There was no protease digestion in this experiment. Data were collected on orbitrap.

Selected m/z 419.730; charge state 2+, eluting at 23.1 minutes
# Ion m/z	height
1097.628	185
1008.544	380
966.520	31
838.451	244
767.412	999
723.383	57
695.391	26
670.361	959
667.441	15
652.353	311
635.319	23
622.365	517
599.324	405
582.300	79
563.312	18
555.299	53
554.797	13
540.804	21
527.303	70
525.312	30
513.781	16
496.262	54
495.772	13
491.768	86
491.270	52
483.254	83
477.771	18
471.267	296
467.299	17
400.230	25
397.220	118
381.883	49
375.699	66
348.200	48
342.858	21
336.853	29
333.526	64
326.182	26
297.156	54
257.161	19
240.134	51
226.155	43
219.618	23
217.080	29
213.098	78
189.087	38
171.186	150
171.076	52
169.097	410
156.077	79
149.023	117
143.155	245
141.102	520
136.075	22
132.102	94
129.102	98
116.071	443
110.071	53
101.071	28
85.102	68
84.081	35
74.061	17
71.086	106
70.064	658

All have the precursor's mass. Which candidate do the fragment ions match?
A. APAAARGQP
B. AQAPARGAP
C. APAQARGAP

C (APAQARGAP).

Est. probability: 99%
Ion assignments: 70.064 Imm-P, 101.071 Imm-Q, 116.071 y1, 141.102 a2, 169.097 b2, 240.134 b3, 297.156 internal PAQ, 375.699 y8-NH3++, 400.230 y4, 471.267 y5, 582.300 y6-NH3, 599.324 y6, 635.319 b7-NH3, 652.353 b7, 670.361 y7, 695.391 a8, 723.383 b8, 767.412 y8, 838.451 prec